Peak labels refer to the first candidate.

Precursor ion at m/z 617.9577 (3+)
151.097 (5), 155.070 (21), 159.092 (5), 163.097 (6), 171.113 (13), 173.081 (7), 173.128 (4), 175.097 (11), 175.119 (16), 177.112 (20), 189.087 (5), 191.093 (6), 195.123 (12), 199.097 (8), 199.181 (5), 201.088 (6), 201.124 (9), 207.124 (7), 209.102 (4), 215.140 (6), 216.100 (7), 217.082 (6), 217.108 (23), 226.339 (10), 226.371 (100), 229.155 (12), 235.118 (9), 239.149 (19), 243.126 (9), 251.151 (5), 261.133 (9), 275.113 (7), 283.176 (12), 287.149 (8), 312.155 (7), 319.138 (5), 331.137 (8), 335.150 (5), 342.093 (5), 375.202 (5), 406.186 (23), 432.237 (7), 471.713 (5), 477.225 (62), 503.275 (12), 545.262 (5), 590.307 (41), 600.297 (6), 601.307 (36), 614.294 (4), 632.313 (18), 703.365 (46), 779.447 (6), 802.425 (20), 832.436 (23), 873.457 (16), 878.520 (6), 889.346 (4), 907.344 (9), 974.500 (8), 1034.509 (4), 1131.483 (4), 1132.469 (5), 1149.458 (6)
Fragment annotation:
* 175.12 = y1
* 189.09 = a2
* 217.08 = b2
* 287.15 = y5-NH3 2+
* 312.16 = b3-H2O
* 335.15 = y2
* 406.19 = y3
* 477.23 = y4
* 545.26 = b5
* 590.31 = y5
* 832.44 = y7
* 889.35 = b8-H2O
* 907.34 = b8
Candidate: DTINTSC[Carbamidomethyl]DIELLAAC[Carbamidomethyl]R (0.99)
Modifications: carbamidomethylation on C7 and carbamidomethylation on C15 | Molecular formula: C74H126N22O29S2 | Precursor mass error: +0.6 ppm | Backbone bonds with an ion: 9 of 15 | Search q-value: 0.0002 | Precursor neutral mass: 1850.851 Da
Apparently also in the isolation window: AVC[Carbamidomethyl]MLSNTTAVAEAWAR [z=3] - b2 171.11, y3 432.24, y4 503.28, y5 632.31, y7 802.43, y8 873.46

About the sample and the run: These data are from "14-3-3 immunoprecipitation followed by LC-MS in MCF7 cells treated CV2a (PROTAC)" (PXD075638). Sample: Homo sapiens. The sample: strain: MCF7; material: cells; extract: pan-14-3-3 immunoprecipitation. Cleaved with trypsin. The instrument was Orbitrap Exploris 480, and the fragmentation method was HCD.